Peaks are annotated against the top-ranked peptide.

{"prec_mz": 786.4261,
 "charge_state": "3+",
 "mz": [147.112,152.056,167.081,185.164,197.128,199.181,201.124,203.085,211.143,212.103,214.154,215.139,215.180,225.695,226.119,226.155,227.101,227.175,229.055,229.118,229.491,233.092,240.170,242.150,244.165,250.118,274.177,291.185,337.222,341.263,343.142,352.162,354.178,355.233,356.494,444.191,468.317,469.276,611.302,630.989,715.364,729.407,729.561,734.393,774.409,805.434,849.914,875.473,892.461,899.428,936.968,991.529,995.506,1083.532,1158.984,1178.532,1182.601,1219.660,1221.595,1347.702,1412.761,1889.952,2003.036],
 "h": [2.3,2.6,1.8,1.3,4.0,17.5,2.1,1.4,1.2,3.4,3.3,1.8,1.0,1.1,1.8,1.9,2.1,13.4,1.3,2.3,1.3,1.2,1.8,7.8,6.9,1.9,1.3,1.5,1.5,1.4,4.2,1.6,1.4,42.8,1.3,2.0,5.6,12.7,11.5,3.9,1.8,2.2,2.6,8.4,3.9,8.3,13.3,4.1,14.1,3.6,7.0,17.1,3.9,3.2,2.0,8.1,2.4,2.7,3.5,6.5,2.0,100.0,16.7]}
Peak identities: 147.11 y1 +K, 244.17 y2 +P, 469.28 y4 +PQ, 734.39 y6 +HQ, 805.43 y7 +A, 892.46 y8 +S, 991.53 y9 +V, 1347.70 y12 +ENI, 774.41 y14++ +TV, 1889.95 y17 +PNM, 2003.04 y18 +L, 227.18 b2 +LL, 355.23 b3 +Q, 468.32 b4 +L, 226.16 y2-H2O, 936.97 y17-NH3++, 337.22 b3-H2O, 199.18 a2, 201.12 int TV, 211.14 int LP, 212.10 int PN, 214.15 int LQ-CO, 226.12 int QP, 229.12 int VE, 242.15 int LQ, 343.14 int PNM, 354.18 int QPQ, 444.19 int PNMT
Best match: LLQLPNMTVENIVSAHQPQPK (0.99)
Modifications: none
Formula: C104H173N29O31S
Calculated mass: 2356.2573 Da
Error: -0.4 ppm
Explained intensity: 75%
Bond coverage: 12 of 20
Source protein: Ubiquitin-associated protein 2 (Ubap2, Q91VX2)
Protein positions: 481-501
Protein's organism: Mus musculus
Precursor neutral mass: 2356.256 Da

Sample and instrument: The sample under study is from Mus musculus. Digestion of the proteins employed trypsin. Spectra from Q Exactive HF. Fragments with a clear isotope pattern were recalculated as singly charged ions.